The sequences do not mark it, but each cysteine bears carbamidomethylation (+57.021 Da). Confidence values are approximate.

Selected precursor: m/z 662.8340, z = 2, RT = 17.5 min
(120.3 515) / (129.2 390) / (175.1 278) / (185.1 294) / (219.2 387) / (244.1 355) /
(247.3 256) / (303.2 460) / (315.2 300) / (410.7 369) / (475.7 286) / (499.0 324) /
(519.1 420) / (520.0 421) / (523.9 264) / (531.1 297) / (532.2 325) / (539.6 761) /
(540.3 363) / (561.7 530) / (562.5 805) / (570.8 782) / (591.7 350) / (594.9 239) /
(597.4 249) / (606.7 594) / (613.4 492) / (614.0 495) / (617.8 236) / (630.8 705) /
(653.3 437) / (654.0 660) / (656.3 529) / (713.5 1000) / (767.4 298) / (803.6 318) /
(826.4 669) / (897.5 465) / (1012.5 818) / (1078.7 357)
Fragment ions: y1 +R = 175.1 | y2 +Q = 303.2 | y4 +SE = 519.1 | y5 +H = 656.3 | y6 +G = 713.5 | y7 +L = 826.4 | y8 +A = 897.5 | y9 +D = 1012.5 | y10++ +Q = 570.8 | b2 +LA = 185.1 | y11-H2O++ = 597.4 | p-H2O++ = 654.0
First choice: LAQDALGHSEQR
How sure: 0.99
Close rivals: none close
PTMs: none | Chemical formula: C54H89N19O20 | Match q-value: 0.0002 | Neutral mass: 1323.653 Da | Residues whose order the peaks leave open: L1-A2, S9-E10

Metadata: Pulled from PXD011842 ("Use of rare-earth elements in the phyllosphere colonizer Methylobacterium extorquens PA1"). Source organism: Methylorubrum extorquens PA1. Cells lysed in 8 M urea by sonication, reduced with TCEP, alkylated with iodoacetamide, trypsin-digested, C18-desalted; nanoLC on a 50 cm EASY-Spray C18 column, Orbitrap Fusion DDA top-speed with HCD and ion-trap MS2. Sample details: strain: PA1; material: bacterial cells. Cleavage enzyme: trypsin. Mass spectrometer Orbitrap Fusion, fragmentation HCD. Expect fragment mass errors of up to 0.5 m/z.